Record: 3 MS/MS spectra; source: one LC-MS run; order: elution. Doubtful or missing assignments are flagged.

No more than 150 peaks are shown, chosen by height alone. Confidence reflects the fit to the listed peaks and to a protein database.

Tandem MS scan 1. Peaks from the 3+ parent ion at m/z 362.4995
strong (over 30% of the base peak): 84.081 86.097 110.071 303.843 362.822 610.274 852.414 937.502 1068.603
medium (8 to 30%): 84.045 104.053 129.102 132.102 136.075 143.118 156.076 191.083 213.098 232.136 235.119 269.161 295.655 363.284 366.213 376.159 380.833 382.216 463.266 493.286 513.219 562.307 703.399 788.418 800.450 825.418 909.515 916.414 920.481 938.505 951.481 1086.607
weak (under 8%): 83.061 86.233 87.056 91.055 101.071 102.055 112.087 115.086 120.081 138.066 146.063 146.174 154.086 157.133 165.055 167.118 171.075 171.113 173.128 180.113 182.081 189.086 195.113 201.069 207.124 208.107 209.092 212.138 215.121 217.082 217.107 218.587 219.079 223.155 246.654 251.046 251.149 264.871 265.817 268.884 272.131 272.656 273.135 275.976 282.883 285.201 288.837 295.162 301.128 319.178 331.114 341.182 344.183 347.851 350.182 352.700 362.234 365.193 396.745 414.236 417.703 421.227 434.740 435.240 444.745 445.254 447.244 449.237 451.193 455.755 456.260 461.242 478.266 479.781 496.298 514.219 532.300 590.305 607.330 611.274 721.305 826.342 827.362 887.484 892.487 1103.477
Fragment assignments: y1 (156.08), y2 (213.10), y3 (376.16), y4 (513.22), y5 (610.27), y7 (826.34), y1-H2O (138.07), y6-H2O (721.31), a3 (319.18), immonium E-H2O (84.05), immonium K-NH3 (84.08), immonium E (102.06), immonium M (104.05), immonium H (110.07), immonium Y (136.08), y4+i (514.22), y5+i (611.27)
Hits:
1. KMSEPHYGH - 0.99
Mods: none | Monoisotopic mass: 1084.4760 Da | Error: +0.6 ppm | Order not fixed by the main ion series: K1-M2, S3-E4

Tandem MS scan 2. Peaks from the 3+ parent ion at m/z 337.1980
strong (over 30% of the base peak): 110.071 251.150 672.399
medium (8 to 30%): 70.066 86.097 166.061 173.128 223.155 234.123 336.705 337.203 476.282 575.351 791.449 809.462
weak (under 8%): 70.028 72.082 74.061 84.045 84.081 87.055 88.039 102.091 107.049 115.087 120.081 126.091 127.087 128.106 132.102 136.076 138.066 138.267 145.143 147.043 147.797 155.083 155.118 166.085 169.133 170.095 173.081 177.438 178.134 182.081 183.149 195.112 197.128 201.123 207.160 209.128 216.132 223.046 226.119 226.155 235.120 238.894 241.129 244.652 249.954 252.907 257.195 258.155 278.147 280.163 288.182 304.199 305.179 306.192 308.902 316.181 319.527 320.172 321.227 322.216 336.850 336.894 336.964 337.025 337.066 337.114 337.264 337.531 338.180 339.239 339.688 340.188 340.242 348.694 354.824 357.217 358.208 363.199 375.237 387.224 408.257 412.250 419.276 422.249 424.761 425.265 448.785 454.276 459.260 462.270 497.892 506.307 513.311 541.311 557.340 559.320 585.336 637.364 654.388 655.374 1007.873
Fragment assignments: y1 (132.10), y3 (375.24), y4 (476.28), y5 (575.35), y5(2+) (288.18), y6 (672.40), y7 (809.46), b2 (201.12), b7 (791.45), y3-NH3 (358.21), y4-NH3 (459.26), y5-H2O (557.34), y6-H2O (654.39), y6-NH3 (655.37), b3-H2O (320.17), b7-H2O(2+) (387.22), a2 (173.13), PV-CO internal (169.13), PV internal (197.13), LH-CO internal (223.16), HP internal (235.12), LH internal (251.15), TR internal (258.16), PVTR internal (454.28), PVTRS internal (541.31), immonium P (70.07), immonium V (72.08), immonium T (74.06), immonium L/I (86.10), immonium H (110.07)
Hits:
1. SLHPVTRSL - 0.99
Mods: none | Monoisotopic mass: 1008.5716 Da | Error: +0.5 ppm | Order not fixed by the main ion series: S1-L2

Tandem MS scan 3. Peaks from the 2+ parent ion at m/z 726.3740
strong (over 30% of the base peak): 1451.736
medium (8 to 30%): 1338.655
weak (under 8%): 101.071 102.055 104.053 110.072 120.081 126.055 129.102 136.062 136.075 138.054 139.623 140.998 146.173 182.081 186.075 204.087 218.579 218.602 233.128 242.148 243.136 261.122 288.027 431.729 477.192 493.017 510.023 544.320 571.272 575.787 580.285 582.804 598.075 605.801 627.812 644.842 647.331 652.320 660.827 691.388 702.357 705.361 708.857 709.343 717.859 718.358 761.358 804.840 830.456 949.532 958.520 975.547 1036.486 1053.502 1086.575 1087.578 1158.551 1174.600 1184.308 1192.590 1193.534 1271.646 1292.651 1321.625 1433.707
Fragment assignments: y4 (544.32), y5 (691.39), y7 (975.55), y10(2+) (644.84), b2 (261.12), b4 (477.19), b6 (761.36), b8 (1036.49), b9 (1192.59), b10(2+) (660.83), y2-H2O (242.15), y2-NH3 (243.14), y6-NH3 (830.46), y7-NH3 (958.52), y8-H2O (1086.58), y9-NH3 (1174.60), y10-NH3 (1271.65), b10-NH3(2+) (652.32), a2 (233.13), parent-NH3(2+) (717.86), parent (1451.74), immonium Q (101.07), immonium E (102.06), immonium F (120.08), immonium Y (136.08), parent-NH3(2+)+i (718.36), y8-H2O+i (1087.58)
Hits:
1. YPSEQRFQRQL - 0.60

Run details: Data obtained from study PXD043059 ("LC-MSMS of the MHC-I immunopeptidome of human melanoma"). Sample organism: Homo sapiens. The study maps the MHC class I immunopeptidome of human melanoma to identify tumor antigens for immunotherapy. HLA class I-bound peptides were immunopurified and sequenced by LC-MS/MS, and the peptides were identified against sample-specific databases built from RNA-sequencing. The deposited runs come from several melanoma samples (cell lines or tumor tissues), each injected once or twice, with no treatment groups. No protease digestion was performed before the peptides were measured. Instrument for these spectra: orbitrap.